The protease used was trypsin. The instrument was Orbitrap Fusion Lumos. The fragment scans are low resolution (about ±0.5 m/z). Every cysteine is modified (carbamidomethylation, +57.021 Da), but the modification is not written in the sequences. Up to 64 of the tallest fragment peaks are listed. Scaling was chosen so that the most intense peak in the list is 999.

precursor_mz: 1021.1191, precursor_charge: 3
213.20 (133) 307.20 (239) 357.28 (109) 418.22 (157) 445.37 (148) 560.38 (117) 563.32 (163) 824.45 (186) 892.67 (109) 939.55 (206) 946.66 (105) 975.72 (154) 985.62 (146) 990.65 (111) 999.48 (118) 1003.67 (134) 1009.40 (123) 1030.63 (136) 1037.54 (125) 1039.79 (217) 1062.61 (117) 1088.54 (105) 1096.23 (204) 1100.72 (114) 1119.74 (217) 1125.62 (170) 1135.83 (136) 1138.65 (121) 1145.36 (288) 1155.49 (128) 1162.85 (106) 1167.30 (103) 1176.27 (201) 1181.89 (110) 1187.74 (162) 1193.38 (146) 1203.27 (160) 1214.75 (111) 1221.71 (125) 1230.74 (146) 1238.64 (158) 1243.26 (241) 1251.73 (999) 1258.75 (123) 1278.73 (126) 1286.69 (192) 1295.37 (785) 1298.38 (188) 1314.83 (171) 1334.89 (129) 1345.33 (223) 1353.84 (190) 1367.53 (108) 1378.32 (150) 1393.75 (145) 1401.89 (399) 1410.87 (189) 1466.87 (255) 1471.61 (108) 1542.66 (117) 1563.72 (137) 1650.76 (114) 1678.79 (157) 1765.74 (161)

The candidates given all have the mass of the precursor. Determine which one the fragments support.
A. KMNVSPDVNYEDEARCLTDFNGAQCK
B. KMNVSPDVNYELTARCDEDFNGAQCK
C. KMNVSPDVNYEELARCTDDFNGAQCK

C

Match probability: 0.99
Assigned peaks: 307.20 = y2, 357.28 = b3-17, 418.22 = y3-17, 560.38 = b5, 563.32 = y5, 824.45 = y7, 939.55 = y8, 985.62 = b9, 1037.54 = y9-17, 1096.23 = y18^2, 1119.74 = b19^2, 1145.36 = y19^2, 1155.49 = y10, 1193.38 = b20^2, 1203.27 = y20^2, 1251.73 = y21^2, 1278.73 = b22^2, 1295.37 = y22^2, 1378.32 = b24^2, 1401.89 = y24^2, 1471.61 = y12, 1542.66 = y13